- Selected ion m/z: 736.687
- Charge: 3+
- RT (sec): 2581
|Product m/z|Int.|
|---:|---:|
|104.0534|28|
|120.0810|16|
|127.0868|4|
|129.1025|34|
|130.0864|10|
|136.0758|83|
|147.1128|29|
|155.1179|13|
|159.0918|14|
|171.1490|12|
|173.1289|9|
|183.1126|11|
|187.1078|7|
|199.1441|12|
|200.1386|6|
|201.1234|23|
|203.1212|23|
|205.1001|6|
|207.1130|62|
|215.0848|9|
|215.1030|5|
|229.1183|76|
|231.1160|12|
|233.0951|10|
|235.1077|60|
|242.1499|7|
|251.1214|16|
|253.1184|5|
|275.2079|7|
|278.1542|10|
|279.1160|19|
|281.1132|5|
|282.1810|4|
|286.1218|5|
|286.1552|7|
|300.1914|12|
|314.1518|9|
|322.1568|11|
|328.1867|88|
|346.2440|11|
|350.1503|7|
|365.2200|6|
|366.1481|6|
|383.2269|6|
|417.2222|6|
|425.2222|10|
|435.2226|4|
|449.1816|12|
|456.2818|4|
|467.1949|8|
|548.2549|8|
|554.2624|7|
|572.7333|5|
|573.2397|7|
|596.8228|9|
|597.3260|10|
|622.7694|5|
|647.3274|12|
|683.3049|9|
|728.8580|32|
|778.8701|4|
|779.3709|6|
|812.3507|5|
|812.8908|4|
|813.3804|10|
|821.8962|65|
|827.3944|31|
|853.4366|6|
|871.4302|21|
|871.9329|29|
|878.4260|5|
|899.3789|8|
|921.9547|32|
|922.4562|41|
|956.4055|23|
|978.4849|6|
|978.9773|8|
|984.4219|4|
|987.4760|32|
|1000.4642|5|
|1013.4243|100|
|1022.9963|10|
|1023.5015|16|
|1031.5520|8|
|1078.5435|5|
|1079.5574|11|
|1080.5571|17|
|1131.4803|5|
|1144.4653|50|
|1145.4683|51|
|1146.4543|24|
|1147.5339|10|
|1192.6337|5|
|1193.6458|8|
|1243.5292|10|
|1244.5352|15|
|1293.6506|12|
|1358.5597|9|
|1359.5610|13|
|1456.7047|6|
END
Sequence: YAMTVWYFDAEERAEAKK
Confidence: 0.99
Calculated monoisotopic mass: 2207.0357 Da; Backbone bonds with an ion: 11 of 17; Neutral mass: 2207.039 Da
Identified fragments: 104.0534 -> immonium M | 120.0810 -> immonium F | 129.1025 -> y1-H2O | 130.0864 -> y1-NH3 | 136.0758 -> immonium Y | 147.1128 -> y1 | 159.0918 -> immonium W | 207.1130 -> a2 | 235.1077 -> b2 | 275.2079 -> y2 | 346.2440 -> y3 | 366.1481 -> b3 | 449.1816 -> b4-H2O | 467.1949 -> b4 | 548.2549 -> b5-H2O | 647.3274 -> y11^2 | 728.8580 -> y12^2 | 812.8908 -> y13-H2O^2 | 813.3804 -> y13-NH3^2 | 821.8962 -> y13^2 | 871.4302 -> y14^2 | 871.9329 -> y14^2+i | 921.9547 -> y15^2 | 922.4562 -> y15^2+i | 987.4760 -> y16^2 | 1022.9963 -> y17^2 | 1023.5015 -> y17^2+i | 1031.5520 -> y9 | 1293.6506 -> y11 | 1359.5610 -> b11-H2O | 1456.7047 -> y12

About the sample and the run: Taxonomy: Homo sapiens. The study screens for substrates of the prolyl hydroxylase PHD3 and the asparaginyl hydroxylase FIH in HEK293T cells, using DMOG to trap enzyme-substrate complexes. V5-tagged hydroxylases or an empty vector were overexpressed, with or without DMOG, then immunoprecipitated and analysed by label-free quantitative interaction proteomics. Conditions of this sample: strain: HEK293T; medium: DMEM with 10% fetal calf serum and 2 mM glutamine; method: Q Exactive, HCD, label-free. Proteins were digested with trypsin. Note that fragmentation was by HCD.